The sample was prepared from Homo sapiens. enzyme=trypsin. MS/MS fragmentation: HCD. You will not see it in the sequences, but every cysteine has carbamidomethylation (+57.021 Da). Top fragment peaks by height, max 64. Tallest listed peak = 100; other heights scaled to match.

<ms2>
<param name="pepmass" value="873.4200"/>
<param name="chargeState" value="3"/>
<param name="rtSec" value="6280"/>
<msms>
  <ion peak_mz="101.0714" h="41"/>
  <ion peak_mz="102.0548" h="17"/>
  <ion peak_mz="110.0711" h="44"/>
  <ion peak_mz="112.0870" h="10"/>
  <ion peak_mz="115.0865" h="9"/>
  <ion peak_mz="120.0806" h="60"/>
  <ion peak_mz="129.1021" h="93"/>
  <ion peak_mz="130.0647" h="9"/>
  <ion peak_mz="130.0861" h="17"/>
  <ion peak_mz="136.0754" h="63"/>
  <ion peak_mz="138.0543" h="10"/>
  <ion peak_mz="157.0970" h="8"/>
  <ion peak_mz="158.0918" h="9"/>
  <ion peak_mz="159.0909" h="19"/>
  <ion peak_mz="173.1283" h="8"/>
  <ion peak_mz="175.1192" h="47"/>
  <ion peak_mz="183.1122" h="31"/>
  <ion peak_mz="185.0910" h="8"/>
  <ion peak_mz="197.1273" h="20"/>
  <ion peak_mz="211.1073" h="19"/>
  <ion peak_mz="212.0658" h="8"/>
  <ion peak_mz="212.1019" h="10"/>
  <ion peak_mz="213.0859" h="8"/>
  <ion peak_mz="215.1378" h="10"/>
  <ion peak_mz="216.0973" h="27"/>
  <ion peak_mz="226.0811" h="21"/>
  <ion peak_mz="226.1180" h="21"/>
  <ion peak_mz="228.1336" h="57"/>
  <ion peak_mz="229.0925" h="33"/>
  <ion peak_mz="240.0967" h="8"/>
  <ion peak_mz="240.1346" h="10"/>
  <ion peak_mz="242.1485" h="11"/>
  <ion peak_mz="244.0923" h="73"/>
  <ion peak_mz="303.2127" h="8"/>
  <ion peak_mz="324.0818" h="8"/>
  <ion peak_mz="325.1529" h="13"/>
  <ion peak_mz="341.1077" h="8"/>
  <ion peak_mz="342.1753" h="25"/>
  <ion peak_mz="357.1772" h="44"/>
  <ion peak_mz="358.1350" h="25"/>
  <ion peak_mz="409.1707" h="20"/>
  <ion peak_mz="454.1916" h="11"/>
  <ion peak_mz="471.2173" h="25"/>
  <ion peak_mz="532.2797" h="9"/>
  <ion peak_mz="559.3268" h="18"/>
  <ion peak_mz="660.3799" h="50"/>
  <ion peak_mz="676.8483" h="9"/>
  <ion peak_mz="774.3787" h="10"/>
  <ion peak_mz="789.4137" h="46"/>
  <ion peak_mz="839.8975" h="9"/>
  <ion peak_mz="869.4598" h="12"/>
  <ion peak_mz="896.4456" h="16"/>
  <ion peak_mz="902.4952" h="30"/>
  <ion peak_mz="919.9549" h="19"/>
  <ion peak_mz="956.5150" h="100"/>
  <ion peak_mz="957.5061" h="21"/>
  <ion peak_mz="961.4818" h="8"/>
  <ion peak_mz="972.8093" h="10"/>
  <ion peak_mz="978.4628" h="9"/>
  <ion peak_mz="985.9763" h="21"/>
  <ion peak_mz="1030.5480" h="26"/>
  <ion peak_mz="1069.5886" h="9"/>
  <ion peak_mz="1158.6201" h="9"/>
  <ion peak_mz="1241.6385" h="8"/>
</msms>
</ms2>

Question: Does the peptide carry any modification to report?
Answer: Yep: oxidation on M12.

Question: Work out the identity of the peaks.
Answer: {"Q immonium": 101.0714, "E immonium": 102.0548, "R-NH3 immonium": 112.0870, "y1-H2O": 129.1021, "y1-NH3": 130.0861, "b2-NH3": 211.1073, "b2": 228.1336, "y2": 303.2127, "b3-NH3": 325.1529, "b3": 342.1753, "int. NEI": 357.1772, "int. NNE": 358.1350, "b4-NH3": 454.1916, "b4": 471.2173, "y4": 559.3268, "y5": 660.3799, "y12²⁺": 774.3787, "y6": 789.4137, "y13²⁺": 839.8975, "y14²⁺": 896.4456, "y7": 902.4952, "y8": 1030.5480, "y9": 1158.6201}

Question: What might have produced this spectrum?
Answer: INNEIDQLMNQM(ox)QQIETQQRK (very likely, 85%) / none of these (long shot, 15%)

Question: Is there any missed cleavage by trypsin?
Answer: 1 (after R20).

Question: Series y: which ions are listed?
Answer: y2, y4, y5, y6, y7, y8, y9, y12, y13 and y14.

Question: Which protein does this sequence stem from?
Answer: Structural maintenance of chromosomes protein 3 (SMC3, Q9UQE7), residues 707 to 727.

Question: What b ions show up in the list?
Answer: b2, b3 and b4.